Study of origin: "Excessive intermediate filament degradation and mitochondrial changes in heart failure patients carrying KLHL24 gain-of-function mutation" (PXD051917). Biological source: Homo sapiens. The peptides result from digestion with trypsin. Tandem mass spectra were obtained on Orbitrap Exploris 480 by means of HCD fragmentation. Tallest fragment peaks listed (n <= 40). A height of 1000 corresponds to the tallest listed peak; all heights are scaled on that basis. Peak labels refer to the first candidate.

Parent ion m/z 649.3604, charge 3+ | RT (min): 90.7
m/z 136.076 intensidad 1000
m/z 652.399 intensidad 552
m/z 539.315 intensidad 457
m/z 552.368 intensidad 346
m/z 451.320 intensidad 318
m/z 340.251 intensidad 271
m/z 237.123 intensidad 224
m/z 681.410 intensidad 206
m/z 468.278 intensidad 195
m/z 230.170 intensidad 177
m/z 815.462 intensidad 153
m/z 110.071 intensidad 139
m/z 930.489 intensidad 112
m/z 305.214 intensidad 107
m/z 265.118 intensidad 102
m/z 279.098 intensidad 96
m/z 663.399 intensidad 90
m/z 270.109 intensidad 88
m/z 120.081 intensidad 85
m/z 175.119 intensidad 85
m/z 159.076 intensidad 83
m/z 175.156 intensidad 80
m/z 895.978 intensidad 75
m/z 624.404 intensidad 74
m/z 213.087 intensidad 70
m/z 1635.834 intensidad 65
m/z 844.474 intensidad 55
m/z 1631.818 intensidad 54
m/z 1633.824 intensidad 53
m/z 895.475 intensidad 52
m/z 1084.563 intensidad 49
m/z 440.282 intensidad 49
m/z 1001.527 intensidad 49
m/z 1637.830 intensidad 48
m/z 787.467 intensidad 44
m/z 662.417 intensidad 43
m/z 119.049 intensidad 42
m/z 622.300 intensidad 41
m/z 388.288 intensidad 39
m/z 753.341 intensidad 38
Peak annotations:
175.119: y1 +R
120.081: immonium F
305.214: tag ion
Rank 1: (+304.21)-K(+304.21)VMEAFEQAER
How sure: uncertain
Precursor neutral mass: 1945.059 Da
Likely co-fragmented peptide: (+304.21)-YALYDATYETK(+304.21) (3+, m/z 649.35): y1 451.320, b2 539.315, y2 552.368, b3 652.399, y3 681.410, b4 815.462, y4 844.474, b5 930.489, b6 1001.527